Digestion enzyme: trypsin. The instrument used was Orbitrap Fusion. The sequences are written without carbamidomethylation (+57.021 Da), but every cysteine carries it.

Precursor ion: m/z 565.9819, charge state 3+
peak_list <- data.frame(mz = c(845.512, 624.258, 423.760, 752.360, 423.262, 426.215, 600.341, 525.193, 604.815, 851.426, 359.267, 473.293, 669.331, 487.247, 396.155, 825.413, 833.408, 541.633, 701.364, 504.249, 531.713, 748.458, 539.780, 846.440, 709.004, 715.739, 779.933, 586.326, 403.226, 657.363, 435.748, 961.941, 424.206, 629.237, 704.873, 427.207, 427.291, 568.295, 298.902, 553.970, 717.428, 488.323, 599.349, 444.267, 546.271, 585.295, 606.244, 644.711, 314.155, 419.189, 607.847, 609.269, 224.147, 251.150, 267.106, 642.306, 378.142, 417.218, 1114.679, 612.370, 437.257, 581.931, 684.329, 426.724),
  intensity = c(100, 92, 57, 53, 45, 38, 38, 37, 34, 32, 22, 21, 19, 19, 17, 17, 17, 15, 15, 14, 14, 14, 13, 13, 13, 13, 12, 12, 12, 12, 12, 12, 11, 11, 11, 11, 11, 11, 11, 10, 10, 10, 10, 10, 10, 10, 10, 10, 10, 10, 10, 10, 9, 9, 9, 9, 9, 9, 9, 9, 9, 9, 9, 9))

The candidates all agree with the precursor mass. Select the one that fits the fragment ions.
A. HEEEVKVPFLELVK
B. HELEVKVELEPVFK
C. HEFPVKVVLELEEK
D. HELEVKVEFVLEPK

Answer: A
Series b and y, matched ions: 14 for A, 2 for B, 2 for C and 2 for D.

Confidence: confident
Explained peaks:
267.106: b2
359.267: y3
378.142: b3-18
396.155: b3
417.218: b7-18^2+
423.262: y7^2+
426.215: b7^2+
525.193: b4
600.341: int PFLEL
604.815: b10^2+
606.244: b5-18
624.258: b5
669.331: b11^2+
748.458: y6
752.360: b6
779.933: y13^2+
833.408: b7-18
845.512: y7
851.426: b7